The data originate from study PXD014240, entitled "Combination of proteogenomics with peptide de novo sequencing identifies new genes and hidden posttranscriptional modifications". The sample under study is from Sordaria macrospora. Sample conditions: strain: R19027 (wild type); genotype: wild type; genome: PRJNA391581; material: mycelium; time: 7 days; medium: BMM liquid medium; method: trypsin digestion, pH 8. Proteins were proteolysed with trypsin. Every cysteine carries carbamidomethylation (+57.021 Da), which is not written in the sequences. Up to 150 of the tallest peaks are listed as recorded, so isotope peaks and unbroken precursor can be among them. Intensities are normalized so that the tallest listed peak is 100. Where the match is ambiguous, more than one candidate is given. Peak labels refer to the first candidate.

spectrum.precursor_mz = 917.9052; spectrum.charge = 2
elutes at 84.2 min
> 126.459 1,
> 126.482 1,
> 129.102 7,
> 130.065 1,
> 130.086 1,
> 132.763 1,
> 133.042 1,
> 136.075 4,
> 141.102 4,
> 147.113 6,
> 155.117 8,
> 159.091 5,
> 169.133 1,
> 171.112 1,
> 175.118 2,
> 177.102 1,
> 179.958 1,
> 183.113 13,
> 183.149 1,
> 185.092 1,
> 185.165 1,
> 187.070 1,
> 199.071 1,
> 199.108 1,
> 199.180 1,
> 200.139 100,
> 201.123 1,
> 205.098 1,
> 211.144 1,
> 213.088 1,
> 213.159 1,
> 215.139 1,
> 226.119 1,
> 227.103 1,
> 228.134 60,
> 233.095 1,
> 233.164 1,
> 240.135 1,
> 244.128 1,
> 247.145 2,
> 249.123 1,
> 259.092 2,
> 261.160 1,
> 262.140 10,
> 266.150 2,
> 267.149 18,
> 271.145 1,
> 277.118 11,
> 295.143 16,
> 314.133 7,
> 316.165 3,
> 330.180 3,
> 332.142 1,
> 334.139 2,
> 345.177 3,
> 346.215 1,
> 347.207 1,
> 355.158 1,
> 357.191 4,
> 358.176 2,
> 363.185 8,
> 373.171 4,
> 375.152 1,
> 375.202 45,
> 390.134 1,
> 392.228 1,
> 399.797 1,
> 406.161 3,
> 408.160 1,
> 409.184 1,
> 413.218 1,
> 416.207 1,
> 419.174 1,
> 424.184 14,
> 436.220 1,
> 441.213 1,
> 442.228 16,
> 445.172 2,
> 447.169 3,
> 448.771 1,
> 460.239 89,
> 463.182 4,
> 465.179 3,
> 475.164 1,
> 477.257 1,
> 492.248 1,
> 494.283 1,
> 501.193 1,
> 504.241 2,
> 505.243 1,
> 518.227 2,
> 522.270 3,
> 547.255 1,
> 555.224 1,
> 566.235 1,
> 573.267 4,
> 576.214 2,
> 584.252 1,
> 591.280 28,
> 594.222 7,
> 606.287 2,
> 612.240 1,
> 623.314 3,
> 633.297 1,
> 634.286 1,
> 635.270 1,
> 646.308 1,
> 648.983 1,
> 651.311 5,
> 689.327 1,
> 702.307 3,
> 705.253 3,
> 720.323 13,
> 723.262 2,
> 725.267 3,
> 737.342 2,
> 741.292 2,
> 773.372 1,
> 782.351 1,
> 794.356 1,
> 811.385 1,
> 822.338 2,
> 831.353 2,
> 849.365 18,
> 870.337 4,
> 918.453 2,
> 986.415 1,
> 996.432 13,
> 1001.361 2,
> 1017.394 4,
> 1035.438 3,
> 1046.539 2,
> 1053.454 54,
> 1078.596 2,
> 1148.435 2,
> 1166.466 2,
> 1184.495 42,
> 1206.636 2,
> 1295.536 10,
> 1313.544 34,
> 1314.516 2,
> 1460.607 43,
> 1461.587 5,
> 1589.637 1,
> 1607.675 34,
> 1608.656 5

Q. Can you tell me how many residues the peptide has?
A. It contains 15 residues.

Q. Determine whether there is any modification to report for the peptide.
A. Nope.

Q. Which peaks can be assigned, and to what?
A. 147.11 [y1], 262.14 [y2], 363.19 [y3], 460.24 [y4], 591.28 [y5], 720.32 [y6], 849.37 [y7], 996.43 [y8], 1053.45 [y9], 1184.50 [y10], 1313.54 [y11], 1460.61 [y12], 1607.68 [y13], 228.13 [b2], 375.20 [b3], 522.27 [b4], 651.31 [b5], 782.35 [b6], 129.10 [y1-H2O], 130.09 [y1-NH3], 244.13 [y2-H2O], 345.18 [y3-H2O], 442.23 [y4-H2O], 573.27 [y5-H2O], 702.31 [y6-H2O], 831.35 [y7-H2O], 1035.44 [y9-H2O], 518.23 [y9-H2O++], 1295.54 [y11-H2O], 357.19 [b3-H2O], 358.18 [b3-NH3], 633.30 [b5-H2O], 634.29 [b5-NH3], 200.14 [a2], 347.21 [a3], 623.31 [a5], 171.11 [int(PT-CO)], 177.10 [int(GF-CO)], 199.11 [int(PT)], 205.10 [int(GF)], 233.16 [int(IF-CO)], 249.12 [int(FE-CO)], 259.09 [int(EE)], 261.16 [int(IF)], 267.15 [int(FF-CO)], 277.12 [int(FE)], 295.14 [int(FF)], 314.13 [int(PTD)], 334.14 [int(GFE)], 390.13 [int(EEM)], 406.16 [int(FEE)], 408.16 [int(FEM)], 424.18 [int(FFE)], 445.17 [int(MPTD)], 463.18 [int(GFEE)], 465.18 [int(FEMG)], 555.22 [int(FFEM)]

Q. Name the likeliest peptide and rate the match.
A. NIFFEMGFEEMPTDK
How sure: 99%